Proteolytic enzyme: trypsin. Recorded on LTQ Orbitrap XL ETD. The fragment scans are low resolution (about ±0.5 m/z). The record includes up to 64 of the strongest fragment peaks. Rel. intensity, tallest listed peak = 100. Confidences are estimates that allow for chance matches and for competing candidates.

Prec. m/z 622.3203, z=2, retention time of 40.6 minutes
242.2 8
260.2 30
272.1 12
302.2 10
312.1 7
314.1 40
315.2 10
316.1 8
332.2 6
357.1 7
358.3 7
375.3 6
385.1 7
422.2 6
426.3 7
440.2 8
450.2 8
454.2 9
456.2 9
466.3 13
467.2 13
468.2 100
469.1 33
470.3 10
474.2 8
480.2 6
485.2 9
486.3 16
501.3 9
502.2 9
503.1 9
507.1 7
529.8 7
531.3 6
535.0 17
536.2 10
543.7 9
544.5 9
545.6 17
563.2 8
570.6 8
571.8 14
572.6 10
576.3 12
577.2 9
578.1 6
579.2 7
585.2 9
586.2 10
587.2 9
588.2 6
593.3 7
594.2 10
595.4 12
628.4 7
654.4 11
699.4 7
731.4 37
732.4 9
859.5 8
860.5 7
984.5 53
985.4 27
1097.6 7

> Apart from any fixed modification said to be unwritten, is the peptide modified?
Yes, report cyclisation to pyroglutamate on the N-terminus and carbamidomethylation on C2.

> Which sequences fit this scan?
(-17.03)-QC(+57.02)IKDAAVDLK (confidence 0.99)

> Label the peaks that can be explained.
260.2 y2; 375.3 y3; 474.2 y4; 731.4 y7; 859.5 y8; 272.1 b2; 385.1 b3; 628.4 b5; 699.4 b6; 984.5 b9; 1097.6 b10; 242.2 y2-H2O; 456.2 y4-H2O; 485.2 a4; 732.4 y7 13C; 985.4 b9 13C